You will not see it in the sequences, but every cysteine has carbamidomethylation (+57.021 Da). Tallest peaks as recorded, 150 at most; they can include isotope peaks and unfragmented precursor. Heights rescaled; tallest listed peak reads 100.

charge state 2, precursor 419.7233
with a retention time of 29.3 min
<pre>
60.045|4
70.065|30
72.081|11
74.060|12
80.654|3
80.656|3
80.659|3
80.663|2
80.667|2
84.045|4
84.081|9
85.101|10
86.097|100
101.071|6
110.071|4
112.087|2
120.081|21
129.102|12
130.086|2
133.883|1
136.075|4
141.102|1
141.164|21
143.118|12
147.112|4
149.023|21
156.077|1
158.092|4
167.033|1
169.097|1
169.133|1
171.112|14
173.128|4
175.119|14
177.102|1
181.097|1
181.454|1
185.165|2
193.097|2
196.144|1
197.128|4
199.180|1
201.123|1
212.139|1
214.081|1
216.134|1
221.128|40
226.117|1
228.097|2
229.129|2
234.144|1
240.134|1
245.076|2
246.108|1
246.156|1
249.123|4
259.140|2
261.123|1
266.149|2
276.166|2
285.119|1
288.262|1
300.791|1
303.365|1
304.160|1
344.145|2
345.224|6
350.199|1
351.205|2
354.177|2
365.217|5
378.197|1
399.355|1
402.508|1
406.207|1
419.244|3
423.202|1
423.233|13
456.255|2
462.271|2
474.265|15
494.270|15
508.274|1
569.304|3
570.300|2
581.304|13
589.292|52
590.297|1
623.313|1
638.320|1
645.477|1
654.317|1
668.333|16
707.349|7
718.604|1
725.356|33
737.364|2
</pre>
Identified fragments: y1 +R (175.119) | y2 +T (276.166) | y3 +F (423.233) | y4 +A (494.270) | y5 +S (581.304) | y6 +S (668.333) | y7 +G (725.356) | b2 +LG (171.112) | y1-NH3 (158.092) | y2-NH3 (259.140) | y3-NH3 (406.207) | y7-H2O (707.349) | y7-H2O(2+) (354.177) | b3-H2O (240.134) | a2 (143.118) | int(FT-CO) (221.128) | int(SSA-H2O) (228.097) | int(SSA) (246.108) | int(FT) (249.123) | immonium S (60.045) | immonium T (74.060) | immonium L/I (86.097) | immonium R-NH3 (112.087) | immonium F (120.081)
Proposed sequence: LGSSAFTR
Probability: 0.99
Not ruled out: none in contention
Modified residues: none
Theoretical neutral mass: 837.4345 Da
Mass error: -2.9 ppm
Share of listed intensity explained: 52%
Protein match: Adducin related protein (G4V7X9)
Residues: 94-101
Taxon: Schistosoma mansoni

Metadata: The biological material was derived from Schistosoma mansoni. Digestion: trypsin. Spectra were acquired on Q Exactive HF.